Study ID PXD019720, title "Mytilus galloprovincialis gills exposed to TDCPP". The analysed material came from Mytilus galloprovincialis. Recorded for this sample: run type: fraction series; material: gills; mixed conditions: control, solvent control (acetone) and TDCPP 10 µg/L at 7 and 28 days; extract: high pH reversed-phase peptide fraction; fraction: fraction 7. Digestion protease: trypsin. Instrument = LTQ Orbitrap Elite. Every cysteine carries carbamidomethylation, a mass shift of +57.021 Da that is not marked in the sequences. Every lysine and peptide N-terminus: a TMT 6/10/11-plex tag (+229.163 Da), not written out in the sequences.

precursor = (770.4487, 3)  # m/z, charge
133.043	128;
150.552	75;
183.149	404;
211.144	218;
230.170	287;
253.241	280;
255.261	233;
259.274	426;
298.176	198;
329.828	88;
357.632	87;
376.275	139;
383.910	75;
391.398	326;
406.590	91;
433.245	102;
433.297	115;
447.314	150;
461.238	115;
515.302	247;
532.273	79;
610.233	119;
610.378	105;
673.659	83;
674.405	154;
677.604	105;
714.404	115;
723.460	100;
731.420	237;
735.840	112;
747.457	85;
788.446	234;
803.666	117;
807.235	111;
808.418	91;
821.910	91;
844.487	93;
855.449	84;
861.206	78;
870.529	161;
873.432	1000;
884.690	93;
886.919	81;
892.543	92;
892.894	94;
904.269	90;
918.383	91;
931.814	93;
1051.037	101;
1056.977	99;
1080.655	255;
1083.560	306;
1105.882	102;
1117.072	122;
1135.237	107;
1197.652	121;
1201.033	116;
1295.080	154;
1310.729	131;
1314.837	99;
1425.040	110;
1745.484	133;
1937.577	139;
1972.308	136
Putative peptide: DGLPTCPIILIVGGPGSGK
Conf.: 0.90
Alternative assignments: none found
Molecular formula: C98[13C]8H179N23[15N]2O29S | Theoretical neutral mass: 2308.3230 Da | Mass error: +0.5 ppm | Share of listed intensity explained: 30% | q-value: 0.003 | Source protein: adenylate kinase (MGAL_10B065799, A0A8B6BEU5) | Protein positions: 442-460 | Order not shown by the fragments: D1-L3, P4-C6, P7-I8, I9-V12, P15-S17
Explained peaks: {"C(cam) immonium": 133.043, "intact tag": 230.170, "y_1": 376.275, "y_2": 433.297, "b_3": 515.302, "y_5": 674.405, "y_6-NH3": 714.404, "y_6": 731.420, "y_7": 788.446, "b_6": 873.432, "b_8": 1083.560}